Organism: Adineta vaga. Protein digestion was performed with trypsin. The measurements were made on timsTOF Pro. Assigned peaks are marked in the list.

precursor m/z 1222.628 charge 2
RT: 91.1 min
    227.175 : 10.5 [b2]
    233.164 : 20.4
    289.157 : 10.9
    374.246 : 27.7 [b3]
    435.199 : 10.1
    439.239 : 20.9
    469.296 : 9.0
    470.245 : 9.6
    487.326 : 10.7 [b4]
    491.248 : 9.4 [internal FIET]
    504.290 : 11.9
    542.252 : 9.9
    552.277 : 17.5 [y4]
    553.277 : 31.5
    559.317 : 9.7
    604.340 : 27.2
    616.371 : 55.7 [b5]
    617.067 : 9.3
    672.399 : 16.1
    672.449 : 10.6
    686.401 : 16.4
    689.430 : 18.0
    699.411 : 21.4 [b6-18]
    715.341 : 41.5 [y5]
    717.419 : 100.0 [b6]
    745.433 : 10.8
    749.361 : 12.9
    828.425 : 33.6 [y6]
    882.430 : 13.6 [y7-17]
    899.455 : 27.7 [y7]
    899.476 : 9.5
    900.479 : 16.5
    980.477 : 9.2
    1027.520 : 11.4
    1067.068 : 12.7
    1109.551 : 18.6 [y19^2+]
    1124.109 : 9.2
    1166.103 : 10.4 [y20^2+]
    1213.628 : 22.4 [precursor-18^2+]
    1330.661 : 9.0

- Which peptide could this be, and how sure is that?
  LLFIETPDSVETSLALYNYQK (very strong, 99%)

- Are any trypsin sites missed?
  None.